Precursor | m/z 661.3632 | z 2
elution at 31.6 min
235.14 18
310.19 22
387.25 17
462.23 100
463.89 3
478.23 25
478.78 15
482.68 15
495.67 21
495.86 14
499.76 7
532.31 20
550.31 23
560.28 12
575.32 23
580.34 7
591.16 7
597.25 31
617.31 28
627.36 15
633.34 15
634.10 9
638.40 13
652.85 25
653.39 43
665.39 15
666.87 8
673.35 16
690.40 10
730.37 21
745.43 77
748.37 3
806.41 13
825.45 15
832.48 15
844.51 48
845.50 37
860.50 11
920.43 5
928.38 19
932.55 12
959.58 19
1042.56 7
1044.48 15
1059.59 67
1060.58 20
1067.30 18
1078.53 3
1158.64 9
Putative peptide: YVSQVLGLPMSK
How sure: very strong, 99%
Could also be: none in contention
PTMs: none; Theoretical neutral mass: 1320.7112 Da; Mass error: +0.5 ppm; Backbone bonds with an ion: 6 of 11; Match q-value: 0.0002; Observed mass: 1320.712 Da; Order not shown by the fragments: S3-Q4, L6-G7, P9-K12
Explained peaks:
462.23	y4
575.32	y5
745.43	y7
844.51	y8
1059.59	y10
1158.64	y11
478.23	b4
860.50	b8
1042.56	y10-NH3
560.28	b5-NH3
673.35	b6-NH3
730.37	b7-NH3
652.85	precursor-NH3 2+

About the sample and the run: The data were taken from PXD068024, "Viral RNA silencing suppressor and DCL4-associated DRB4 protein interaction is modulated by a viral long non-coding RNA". The sample originates from Nicotiana benthamiana. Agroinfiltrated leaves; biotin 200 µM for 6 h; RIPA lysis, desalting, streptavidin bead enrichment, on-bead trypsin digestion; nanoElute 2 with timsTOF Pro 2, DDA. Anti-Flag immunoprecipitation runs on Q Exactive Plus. The sample: material: leaf; treatment: TurboID-EYFP-p14 (bait); extract: streptavidin enrichment of biotinylated proteins; dose: 200 µM biotin; time: 40 h post-infiltration plus 6 h biotin; method: timsTOF Pro 2, DDA. Digestion was done with trypsin.